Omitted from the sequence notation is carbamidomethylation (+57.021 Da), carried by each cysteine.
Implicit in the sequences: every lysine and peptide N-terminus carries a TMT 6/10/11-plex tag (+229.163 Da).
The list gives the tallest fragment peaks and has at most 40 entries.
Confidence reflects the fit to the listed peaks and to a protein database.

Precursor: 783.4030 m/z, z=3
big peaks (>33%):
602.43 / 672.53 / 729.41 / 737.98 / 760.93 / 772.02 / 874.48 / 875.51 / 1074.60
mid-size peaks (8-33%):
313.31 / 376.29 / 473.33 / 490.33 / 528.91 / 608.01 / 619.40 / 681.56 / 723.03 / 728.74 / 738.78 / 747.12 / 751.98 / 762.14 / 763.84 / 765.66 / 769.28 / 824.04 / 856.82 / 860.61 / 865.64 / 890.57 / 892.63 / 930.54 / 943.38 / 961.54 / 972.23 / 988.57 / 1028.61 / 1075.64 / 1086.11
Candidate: WNTDNTLGT[Dehydrated]EISWENK, very weak / WNTDNTLGTEIS[Dehydrated]WENK, very weak / WNTDNT[Dehydrated]LGTEISWENK, very weak
Precursor neutral mass: 2347.187 Da
Annotated peaks (best match): y(1) 376.29; y(2)-NH3 473.33; y(2) 490.33; b(9)++ 608.01; y(3) 619.40; b(10)++ 672.53; b(13)++ 865.64; y(5)-H2O 874.48; y(5)-NH3 875.51; y(5) 892.63; b(6)-H2O 943.38; b(6) 961.54; y(6)-NH3 988.57; b(7) 1074.60; b(7) isotope 1075.64

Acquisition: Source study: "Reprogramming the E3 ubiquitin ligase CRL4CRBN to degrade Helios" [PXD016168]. Taxon: Homo sapiens. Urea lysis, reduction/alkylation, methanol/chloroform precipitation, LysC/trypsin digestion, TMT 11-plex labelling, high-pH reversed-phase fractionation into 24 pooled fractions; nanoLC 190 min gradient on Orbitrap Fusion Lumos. The sample: run type: fraction series; strain: Jurkat; material: cells; health: T-cell acute lymphoblastic leukemia cell line; time: 4 hours; tmt channels: vehicle (DMSO) x3, ALV1 1 µM, ALV2 1 µM; fraction: 20. Proteins were cut into peptides with trypsin. Instrument: Orbitrap Fusion Lumos (fragmentation by CID). Fragment masses are of low resolution, good to about 0.5 m/z.